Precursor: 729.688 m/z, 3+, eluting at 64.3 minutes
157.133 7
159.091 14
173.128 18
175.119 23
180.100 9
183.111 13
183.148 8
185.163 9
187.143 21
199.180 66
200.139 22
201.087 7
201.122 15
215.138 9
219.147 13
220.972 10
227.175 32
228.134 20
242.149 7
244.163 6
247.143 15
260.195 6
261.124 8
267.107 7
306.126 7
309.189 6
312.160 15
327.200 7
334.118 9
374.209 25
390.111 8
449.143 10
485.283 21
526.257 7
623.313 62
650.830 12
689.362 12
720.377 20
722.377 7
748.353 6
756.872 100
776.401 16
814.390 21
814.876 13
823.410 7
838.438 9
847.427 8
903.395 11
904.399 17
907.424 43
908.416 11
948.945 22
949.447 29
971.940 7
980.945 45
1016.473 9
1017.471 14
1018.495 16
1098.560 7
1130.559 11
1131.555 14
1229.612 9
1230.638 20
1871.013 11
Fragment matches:
y(1)	175.12
y(4)	526.26
y(5)	623.31
y(5)²⁺	312.16
y(6)	722.38
y(11)²⁺	650.83
y(13)²⁺	756.87
y(14)²⁺	814.39
y(15)²⁺	907.42
y(16)²⁺	980.95
b(2)	227.18
b(3)	374.21
y(13)-NH3²⁺	748.35
y(16)-CH4SO²⁺	948.95
y(16)-H2O²⁺	971.94
a(2)	199.18
int TV-CO	173.13
int TV-H2O	183.11
int TV	201.12
int IM(+15.99)	261.12
Imm-W	159.09
y(16)-CH4SO²⁺ M+1	949.45
Proposed peptides: {"LIM(+15.99)WDPDRYGTTVPYTSR": "99%"}
Mods: oxidation on M3
Molecular formula: C98H147N25O30S
Theoretical neutral mass: 2186.0466 Da
Protein match: MAGUK p55 subfamily member 2 (MPP2, Q14168)
Taxon: Homo sapiens
Precursor neutral mass: 2186.042 Da

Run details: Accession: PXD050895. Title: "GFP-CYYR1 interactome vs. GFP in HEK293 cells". Sample origin: Homo sapiens. The sample: strain: HEK293; material: cell lysate; extract: GFP-Trap affinity pull-down. Enzyme used for proteolysis: trypsin. The fragmentation method was HCD, and the measurements were made on Q Exactive HF-X.